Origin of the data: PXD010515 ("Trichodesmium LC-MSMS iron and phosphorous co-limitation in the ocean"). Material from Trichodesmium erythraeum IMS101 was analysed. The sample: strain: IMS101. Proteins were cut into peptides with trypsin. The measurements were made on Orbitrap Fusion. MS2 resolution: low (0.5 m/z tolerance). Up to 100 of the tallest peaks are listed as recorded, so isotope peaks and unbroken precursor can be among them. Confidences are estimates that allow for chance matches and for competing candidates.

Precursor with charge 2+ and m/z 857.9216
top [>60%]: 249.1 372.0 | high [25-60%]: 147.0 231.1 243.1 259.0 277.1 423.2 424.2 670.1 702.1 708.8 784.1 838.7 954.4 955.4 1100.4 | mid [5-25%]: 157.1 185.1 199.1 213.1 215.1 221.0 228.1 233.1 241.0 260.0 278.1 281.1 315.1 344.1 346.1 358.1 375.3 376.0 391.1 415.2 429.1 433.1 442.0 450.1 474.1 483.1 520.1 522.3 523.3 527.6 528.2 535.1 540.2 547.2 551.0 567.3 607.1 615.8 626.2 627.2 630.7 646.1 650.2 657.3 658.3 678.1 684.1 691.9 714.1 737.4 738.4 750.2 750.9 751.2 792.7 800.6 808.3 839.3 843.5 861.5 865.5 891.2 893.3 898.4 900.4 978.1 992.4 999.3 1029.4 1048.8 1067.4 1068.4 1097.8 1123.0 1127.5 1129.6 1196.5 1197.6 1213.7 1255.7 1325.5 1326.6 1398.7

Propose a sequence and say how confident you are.
EFIEELGC[Carbamidomethyl]SQVYIK (99%)

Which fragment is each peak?
147.0: y1, 243.1: y2-NH3, 249.1: a2, 259.0: b2-H2O, 277.1: b2, 372.0: b3-H2O, 423.2: y3, 522.3: y4, 650.2: y5, 737.4: y6, 954.4: y8, 1067.4: y9, 1068.4: y9 isotope, 1196.5: y10, 1197.6: y10 isotope, 1325.5: y11

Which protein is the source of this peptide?
Phycobiliprotein ApcE (Tery_2210, Q112Y5), residues 792 to 805.